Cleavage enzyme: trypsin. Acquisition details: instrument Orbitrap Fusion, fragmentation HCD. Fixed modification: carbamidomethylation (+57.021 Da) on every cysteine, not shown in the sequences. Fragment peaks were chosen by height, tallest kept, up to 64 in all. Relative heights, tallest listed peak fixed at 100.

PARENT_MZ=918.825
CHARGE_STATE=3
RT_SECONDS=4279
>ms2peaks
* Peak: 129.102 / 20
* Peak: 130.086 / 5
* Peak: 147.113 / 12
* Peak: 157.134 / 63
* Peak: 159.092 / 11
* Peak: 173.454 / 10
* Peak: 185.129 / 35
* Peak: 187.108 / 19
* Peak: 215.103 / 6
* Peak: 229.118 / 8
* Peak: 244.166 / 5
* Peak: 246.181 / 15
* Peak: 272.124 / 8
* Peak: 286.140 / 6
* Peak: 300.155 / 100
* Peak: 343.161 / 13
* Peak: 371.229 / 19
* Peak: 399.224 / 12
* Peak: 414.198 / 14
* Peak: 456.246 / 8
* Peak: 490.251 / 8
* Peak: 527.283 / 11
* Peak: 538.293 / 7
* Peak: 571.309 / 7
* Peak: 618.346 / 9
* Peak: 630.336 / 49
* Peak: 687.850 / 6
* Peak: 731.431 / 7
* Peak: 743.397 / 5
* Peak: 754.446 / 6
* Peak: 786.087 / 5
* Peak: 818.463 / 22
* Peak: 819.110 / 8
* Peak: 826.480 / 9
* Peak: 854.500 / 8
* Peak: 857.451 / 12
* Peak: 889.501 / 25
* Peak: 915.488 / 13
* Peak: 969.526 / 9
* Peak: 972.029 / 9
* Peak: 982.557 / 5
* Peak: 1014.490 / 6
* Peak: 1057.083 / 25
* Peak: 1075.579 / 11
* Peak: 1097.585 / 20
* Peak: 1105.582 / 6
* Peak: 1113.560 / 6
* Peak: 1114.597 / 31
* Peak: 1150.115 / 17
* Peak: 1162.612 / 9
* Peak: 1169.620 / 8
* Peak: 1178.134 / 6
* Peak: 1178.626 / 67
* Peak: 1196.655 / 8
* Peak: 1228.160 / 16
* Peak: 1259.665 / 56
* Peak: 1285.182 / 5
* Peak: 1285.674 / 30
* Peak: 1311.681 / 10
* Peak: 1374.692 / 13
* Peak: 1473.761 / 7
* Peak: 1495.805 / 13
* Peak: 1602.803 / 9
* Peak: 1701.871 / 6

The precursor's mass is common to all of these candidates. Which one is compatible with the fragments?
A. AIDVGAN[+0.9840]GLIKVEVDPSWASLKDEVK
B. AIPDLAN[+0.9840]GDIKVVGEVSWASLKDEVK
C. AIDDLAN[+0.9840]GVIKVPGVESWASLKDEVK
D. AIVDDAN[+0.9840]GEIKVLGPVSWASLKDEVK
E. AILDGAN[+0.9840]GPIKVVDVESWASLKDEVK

A
Count of matched b and y ions: 31 for A, 12 for B, 14 for C, 14 for D and 12 for E.

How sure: firm
Peak identities:
300.155: b3
1178.626: y22(2+)
157.134: a2
1259.665: y11
630.336: y11(2+)
185.129: b2
1114.597: y20(2+)
1285.674: y24(2+)
889.501: y8
1057.083: y19(2+)
818.463: y7
129.102: y1-H2O
371.229: a4
187.108: internal DV-CO
1150.115: y21(2+)
1228.160: y23(2+)
246.181: y2
343.161: internal DVGA
915.488: y16(2+)
1374.692: y12
1495.805: b15
857.451: y24(3+)
147.113: y1
399.224: b4
159.092: imm. W
1075.579: y9
527.283: b6
972.029: y17(2+)
618.346: y5
1162.612: y10
1602.803: y14
272.124: internal DVG
819.110: y23(3+)
1169.620: y22-H2O(2+)
456.246: b5
490.251: y4
229.118: internal ID
1473.761: y13
538.293: y9(2+)
731.431: y6
1701.871: y15
1105.582: y20-H2O(2+)
215.103: internal DV
286.140: internal N[+0.9840]GL
687.850: y12(2+)
130.086: y1-NH3